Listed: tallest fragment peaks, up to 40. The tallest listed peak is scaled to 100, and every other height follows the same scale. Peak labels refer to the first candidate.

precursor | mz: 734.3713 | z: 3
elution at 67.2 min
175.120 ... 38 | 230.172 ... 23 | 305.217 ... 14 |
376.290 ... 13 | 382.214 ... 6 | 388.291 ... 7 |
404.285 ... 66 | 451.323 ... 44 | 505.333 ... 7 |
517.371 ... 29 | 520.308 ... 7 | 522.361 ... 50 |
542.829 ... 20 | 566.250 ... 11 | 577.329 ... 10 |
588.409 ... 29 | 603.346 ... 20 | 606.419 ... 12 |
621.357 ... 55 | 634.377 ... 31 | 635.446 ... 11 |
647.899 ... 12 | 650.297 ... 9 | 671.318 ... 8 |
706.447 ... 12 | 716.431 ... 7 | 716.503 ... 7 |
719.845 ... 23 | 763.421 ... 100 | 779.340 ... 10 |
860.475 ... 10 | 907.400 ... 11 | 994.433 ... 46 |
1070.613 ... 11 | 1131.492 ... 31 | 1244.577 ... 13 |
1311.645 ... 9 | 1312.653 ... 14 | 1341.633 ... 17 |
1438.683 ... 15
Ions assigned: {"763.42": "b4", "404.29": "b1", "994.43": "y8", "175.12": "y1", "1131.49": "y9", "634.38": "b3", "719.85": "y12++", "1341.63": "y11", "1438.68": "y12", "305.22": "whole tag", "1244.58": "y10", "376.29": "a1", "907.40": "y7", "1070.61": "b7", "566.25": "y9++", "779.34": "y6", "860.48": "b5", "650.30": "y5", "671.32": "y11++", "505.33": "b2"}
Suggested sequence: (+304.21)-VTEEPPIHSQEQTMDR (prob. 99%)
Modified residues: a TMTpro tag on the N-terminus
Error: +7.5 ppm
Bond coverage: 12 of 15
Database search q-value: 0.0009
Precursor neutral mass: 2200.092 Da
Residues whose order the peaks leave open: Q12-D15

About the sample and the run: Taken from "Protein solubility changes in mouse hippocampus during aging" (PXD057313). Source species: Mus musculus. Hippocampal tissue fractions run on short gels, in-gel trypsin digestion, TMT18-plex labelling, pooled, basic pH RP fractionation, nano C18 90 min gradient LC-MS/MS on Orbitrap Exploris 480, data-dependent HCD. Recorded for this sample: run type: fraction series; material: hippocampus; fraction: 14. Protein digestion was performed with trypsin. MS2 spectra: HCD, acquired on Orbitrap Exploris 480.